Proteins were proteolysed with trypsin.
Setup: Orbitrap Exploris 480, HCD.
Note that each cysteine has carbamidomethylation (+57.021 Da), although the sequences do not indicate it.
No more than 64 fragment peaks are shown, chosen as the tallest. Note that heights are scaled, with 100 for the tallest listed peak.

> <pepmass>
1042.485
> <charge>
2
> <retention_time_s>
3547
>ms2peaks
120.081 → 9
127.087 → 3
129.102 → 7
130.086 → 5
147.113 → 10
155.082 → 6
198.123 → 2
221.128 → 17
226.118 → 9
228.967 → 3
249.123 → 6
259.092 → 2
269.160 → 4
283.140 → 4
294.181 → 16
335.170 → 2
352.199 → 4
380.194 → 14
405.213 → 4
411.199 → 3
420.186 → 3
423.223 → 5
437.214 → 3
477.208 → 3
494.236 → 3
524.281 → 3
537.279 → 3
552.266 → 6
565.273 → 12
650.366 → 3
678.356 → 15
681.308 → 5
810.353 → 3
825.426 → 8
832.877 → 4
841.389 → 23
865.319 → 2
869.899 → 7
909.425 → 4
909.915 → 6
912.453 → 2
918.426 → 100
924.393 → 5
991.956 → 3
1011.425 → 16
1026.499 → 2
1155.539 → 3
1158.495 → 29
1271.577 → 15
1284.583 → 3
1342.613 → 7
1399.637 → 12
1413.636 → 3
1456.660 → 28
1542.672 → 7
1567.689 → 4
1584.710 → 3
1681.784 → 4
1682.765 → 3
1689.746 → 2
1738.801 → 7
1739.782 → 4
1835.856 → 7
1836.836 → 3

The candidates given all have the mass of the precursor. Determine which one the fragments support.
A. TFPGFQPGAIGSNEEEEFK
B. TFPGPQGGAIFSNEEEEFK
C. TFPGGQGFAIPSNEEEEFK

Choice B (TFPGPQGGAIFSNEEEEFK). The b and y ions that match come to 16 for A, 22 for B and 16 for C.

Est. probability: 99%
Peak annotations: immonium F 120.081 | int. PG-CO 127.087 | y1-H2O 129.102 | y1-NH3 130.086 | y1 147.113 | int. PG 155.082 | int. PQ-CO 198.123 | a2 221.128 | int. PQ 226.118 | b2 249.123 | int. EE 259.092 | int. GPQ 283.140 | y2 294.181 | int. PGPQ 380.194 | y3-H2O 405.213 | int. PQGGA 411.199 | y3 423.223 | int. PGPQG 437.214 | int. PGPQGG 494.236 | int. PQGGAI 524.281 | y4 552.266 | y5 681.308 | y6 810.353 | y15-NH3++ 832.877 | y15++ 841.389 | y16++ 869.899 | y17-H2O++ 909.425 | y17-NH3++ 909.915 | y17++ 918.426 | y7 924.393 | y18++ 991.956 | y8 1011.425 | y9 1158.495 | y10 1271.577 | y11 1342.613 | y12 1399.637 | y13 1456.660 | y14-NH3 1567.689 | y14 1584.710 | y15 1681.784 | y16 1738.801 | y17 1835.856